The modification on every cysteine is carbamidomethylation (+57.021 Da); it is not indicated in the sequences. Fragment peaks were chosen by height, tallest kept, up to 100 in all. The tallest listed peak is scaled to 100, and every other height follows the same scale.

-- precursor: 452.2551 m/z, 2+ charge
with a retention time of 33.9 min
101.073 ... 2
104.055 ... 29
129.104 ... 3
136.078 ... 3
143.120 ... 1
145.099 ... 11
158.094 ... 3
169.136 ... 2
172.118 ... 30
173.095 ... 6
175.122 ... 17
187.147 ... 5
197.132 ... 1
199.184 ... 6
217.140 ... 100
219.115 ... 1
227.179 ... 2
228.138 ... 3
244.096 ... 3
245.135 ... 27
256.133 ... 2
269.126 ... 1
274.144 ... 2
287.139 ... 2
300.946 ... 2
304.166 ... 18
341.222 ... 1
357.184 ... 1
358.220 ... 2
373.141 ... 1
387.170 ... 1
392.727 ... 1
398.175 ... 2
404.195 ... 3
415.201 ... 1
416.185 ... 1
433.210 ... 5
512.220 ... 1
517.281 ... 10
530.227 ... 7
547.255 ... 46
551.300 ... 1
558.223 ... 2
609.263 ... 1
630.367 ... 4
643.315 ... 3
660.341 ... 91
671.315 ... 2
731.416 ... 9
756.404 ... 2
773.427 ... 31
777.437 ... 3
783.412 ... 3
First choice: TATLLNDR (fairly confident, 90%)
Modifications: none
Share of listed intensity explained: 13%
Bonds covered: 5 of 7
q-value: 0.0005
Protein: D-alanine--D-alanyl carrier protein ligase (dltA, A0AAW8RBK6)
Location: 281-288
Neutral mass: 902.496 Da
Fragment matches:
  175.122 y1
  145.099 a2
  517.281 y4
  731.416 y6
  173.095 b2
  630.367 y5
  404.195 y3
  158.094 y1-NH3
  256.133 b3-H2O
  274.144 b3
  392.727 y7-H2O++
  387.170 y3-NH3
Probable second peptide in the scan: MLINEER (2+), giving b2 245.135, y2 304.166, b3 358.220, y3 433.210, y4 547.255, y5 660.341, y6 773.427

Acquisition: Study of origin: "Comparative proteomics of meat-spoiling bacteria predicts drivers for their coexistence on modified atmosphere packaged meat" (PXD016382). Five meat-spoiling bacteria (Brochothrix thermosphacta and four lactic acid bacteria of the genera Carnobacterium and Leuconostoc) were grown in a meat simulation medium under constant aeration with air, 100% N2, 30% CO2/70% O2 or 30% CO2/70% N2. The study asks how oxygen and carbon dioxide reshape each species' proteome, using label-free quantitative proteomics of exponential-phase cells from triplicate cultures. Sample conditions: material: bacterial cells; medium: meat simulation medium; time: exponential growth phase. Cleavage enzyme: trypsin. Fragment spectra were generated by HCD and measured on Q Exactive HF-X.